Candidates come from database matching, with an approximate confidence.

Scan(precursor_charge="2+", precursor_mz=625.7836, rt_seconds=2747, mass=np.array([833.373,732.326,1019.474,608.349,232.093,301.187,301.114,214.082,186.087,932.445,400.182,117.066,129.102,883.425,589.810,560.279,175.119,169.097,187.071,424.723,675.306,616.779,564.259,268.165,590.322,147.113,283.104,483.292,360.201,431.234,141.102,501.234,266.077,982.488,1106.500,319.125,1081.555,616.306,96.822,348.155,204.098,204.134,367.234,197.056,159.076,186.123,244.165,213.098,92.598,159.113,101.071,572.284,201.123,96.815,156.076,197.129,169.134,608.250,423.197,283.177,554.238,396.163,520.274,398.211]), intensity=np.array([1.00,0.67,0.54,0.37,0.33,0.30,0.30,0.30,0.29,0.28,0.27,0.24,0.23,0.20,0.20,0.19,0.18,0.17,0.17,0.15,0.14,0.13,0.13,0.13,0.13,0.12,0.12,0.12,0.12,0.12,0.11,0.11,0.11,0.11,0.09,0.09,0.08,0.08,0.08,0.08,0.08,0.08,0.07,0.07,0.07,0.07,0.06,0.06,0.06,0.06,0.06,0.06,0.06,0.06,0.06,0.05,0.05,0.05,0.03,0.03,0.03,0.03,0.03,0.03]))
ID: [Carbamidomethyl]-SSSVTGDEAGAGR [80%]; else anything else [20%]
Assignments: 117.066 a1, 159.076 internal TG, 175.119 y1, 186.087 internal GAG, 201.123 internal VT, 204.098 a2, 214.082 b2-H2O, 232.093 b2, 301.114 b3-H2O, 319.125 b3, 360.201 y4, 400.182 b4-H2O, 431.234 y5, 501.234 b5-H2O, 560.279 y6, 616.779 precursor-H2O++, 675.306 y7, 732.326 y8, 833.373 y9, 932.445 y10, 1019.474 y11, 1106.500 y12

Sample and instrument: Experimental condition: organism: Synechococcus; treatment: uninfected. The peptides come from proteins digested with trypsin. Fragmentation was carried out by HCD, with Q Exactive as the instrument.